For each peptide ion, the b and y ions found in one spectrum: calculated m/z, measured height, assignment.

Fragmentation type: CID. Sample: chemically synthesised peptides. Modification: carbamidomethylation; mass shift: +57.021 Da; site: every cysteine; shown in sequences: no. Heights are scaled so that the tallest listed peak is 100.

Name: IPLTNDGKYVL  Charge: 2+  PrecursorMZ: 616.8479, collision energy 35
551.301|100 = b10(2+)
560.306|92 = y10(2+)
839.462|26 = b8
501.766|19 = b9(2+)
909.468|14 = y8
1002.525|14 = b9
654.346|12 = b6
1022.552|12 = y9
579.350|9 = y5
808.420|9 = y7
1101.594|9 = b10
231.170|5 = y2
1119.604|5 = y10
211.144|5 = b2
425.276|4 = b4
539.319|4 = b5
694.377|4 = y6
324.228|4 = b3
511.779|3 = y9(2+)
420.235|3 = b8(2+)
394.234|2 = y3
711.367|2 = b7
522.329|2 = y4
455.237|1 = y8(2+)
290.179|1 = y5(2+)

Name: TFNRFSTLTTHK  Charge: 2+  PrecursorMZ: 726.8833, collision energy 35
1169.595|100 = b10
653.831|58 = b11(2+)
967.500|48 = b8
1068.547|46 = b9
1306.654|27 = b11
700.399|22 = y6
486.267|18 = y4
385.219|13 = y3
599.351|13 = y5
284.172|11 = y2
854.416|11 = b7
519.267|11 = b4
666.336|10 = b5
934.499|10 = y8
602.825|9 = y10(2+)
787.431|8 = y7
753.368|8 = b6
676.359|4 = y11(2+)
545.804|4 = y9(2+)
484.253|4 = b8(2+)
585.301|3 = b10(2+)
249.123|2 = b2
534.777|2 = b9(2+)
1204.643|2 = y10
1090.600|1 = y9
363.166|1 = b3
394.219|1 = y7(2+)
377.188|1 = b6(2+)

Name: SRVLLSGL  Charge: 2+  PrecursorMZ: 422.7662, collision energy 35
569.377|100 = b5
276.155|71 = y3
656.409|64 = b6
713.430|44 = b7
456.293|41 = b4
389.239|38 = y4
189.123|37 = y2
357.219|14 = b7(2+)
132.102|12 = y1
601.392|11 = y6
343.209|8 = b3
244.140|7 = b2
502.324|4 = y5
328.708|1 = b6(2+)
228.650|1 = b4(2+)
285.192|1 = b5(2+)

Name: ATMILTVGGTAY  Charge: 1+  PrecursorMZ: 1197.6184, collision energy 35
1016.544|100 = b11
945.507|90 = b10
730.417|73 = b7
668.325|45 = y7
781.409|37 = y8
468.209|31 = y5
844.460|29 = b9
787.438|24 = b8
567.277|22 = y6
631.348|19 = b6
530.301|15 = b5
894.493|13 = y9
1025.534|5 = y10
411.187|5 = y4
417.217|5 = b4
354.166|1 = y3
1126.581|1 = y11

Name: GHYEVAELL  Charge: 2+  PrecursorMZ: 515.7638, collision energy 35
450.217|100 = b8(2+)
786.342|33 = b7
899.426|25 = b8
245.186|12 = y2
657.299|5 = b6
586.262|4 = b5
393.674|3 = b7(2+)
445.266|3 = y4
487.194|3 = b4
487.253|3 = y8(2+)
374.229|3 = y3
544.334|1 = y5
358.151|1 = b3
836.440|1 = y7
673.377|1 = y6
329.153|1 = b6(2+)
195.088|1 = b2
244.100|1 = b4(2+)

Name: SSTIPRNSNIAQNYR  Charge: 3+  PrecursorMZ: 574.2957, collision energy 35
666.842|100 = y11(2+)
773.884|35 = b14(2+)
773.908|35 = y13(2+)
535.783|20 = b10(2+)
651.321|19 = y5
723.384|13 = y12(2+)
580.284|11 = y4
389.203|10 = b4
764.405|7 = y6
452.225|5 = y3
326.164|5 = y5(2+)
439.728|5 = y7(2+)
479.241|5 = b9(2+)
540.265|4 = y9(2+)
276.119|4 = b3
175.071|3 = b2
175.119|3 = y1
756.400|3 = b7
692.352|2 = b13(2+)
486.256|2 = b5
642.357|2 = b6
483.244|2 = y8(2+)
378.704|2 = b7(2+)
635.331|2 = b12(2+)
382.706|2 = y6(2+)
618.316|2 = y10(2+)
957.475|2 = b9
338.182|2 = y2
817.424|1 = y14(2+)
1070.559|1 = b10
422.220|1 = b8(2+)
878.448|1 = y7
843.432|1 = b8
1141.596|1 = b11
965.480|1 = y8
1235.624|1 = y10
1445.761|1 = y12